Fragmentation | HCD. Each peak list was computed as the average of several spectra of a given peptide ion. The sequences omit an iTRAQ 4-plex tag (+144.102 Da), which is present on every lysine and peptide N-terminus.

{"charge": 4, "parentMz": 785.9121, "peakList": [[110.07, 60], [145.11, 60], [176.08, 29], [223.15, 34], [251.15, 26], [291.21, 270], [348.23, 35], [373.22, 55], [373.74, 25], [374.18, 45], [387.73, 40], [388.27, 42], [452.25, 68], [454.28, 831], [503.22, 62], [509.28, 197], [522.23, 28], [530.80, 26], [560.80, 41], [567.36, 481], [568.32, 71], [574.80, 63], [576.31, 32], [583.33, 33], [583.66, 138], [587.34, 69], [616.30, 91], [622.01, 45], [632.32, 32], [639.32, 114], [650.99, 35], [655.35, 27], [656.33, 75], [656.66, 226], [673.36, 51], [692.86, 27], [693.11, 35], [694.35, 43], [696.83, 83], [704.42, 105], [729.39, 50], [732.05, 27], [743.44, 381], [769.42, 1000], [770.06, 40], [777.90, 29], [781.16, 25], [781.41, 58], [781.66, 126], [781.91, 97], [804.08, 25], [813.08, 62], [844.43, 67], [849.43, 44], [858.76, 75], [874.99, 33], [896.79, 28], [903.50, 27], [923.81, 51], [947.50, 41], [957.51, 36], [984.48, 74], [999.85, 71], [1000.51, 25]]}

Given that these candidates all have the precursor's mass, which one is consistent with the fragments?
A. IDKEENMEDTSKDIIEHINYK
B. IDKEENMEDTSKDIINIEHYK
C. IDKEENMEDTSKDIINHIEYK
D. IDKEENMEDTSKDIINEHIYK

Chosen: D (IDKEENMEDTSKDIINEHIYK).

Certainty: 99%
Identified fragments: 454.28: y(2); 567.36: y(3); 291.21: y(1); 656.66: b(13)³⁺; 509.28: b(6)²⁺; 583.66: y(12)³⁺; 781.66: prec-NH3⁴⁺; 639.32: b(8)²⁺; 704.42: y(4); 781.91: prec-NH3⁴⁺ 13C; 696.83: b(9)²⁺; 858.76: b(18)³⁺; 984.48: b(13)²⁺; 587.34: y(8)²⁺; 452.25: b(5)²⁺; 574.80: b(7)²⁺; 813.08: b(17)³⁺; 110.07: immonium H; 145.11: whole tag; 781.41: prec-H2O⁴⁺; 373.22: b(2); 622.01: y(13)³⁺; 694.35: b(14)³⁺; 947.50: y(6); 770.06: b(16)³⁺; 387.73: b(4)²⁺; 693.11: y(19)⁴⁺ 13C; 223.15: int HI-CO; 874.99: y(12)²⁺; 576.31: int DTSK; 732.05: b(15)³⁺; 692.86: y(19)⁴⁺; 903.50: b(5); 530.80: y(7)²⁺; 251.15: int HI; 1000.51: b(6)-NH3